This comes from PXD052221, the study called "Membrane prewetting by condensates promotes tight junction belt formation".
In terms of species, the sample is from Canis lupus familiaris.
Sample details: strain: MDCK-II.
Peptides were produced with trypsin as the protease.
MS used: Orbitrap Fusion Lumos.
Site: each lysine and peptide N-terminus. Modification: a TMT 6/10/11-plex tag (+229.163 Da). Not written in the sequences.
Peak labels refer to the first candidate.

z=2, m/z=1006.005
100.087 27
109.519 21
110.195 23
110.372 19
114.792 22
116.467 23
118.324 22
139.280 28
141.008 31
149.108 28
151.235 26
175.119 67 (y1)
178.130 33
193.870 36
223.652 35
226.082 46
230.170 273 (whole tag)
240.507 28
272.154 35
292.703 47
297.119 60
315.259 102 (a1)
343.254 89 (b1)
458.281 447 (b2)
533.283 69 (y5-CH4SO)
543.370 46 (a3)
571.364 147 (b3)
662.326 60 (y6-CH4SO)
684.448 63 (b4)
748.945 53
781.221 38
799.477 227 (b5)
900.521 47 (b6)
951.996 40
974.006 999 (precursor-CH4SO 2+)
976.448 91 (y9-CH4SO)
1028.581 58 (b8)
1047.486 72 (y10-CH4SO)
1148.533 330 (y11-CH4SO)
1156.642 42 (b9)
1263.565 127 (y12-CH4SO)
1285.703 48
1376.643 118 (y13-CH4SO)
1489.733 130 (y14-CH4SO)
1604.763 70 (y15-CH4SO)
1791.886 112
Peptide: LDILDTAGQEEFGAM[+15.9949]R 99%
Share of listed intensity explained: 81%; Backbone bonds with an ion: 9 of 15; Neutral mass: 2009.995 Da; Residues the ladder does not order: A7-G8, E10-M15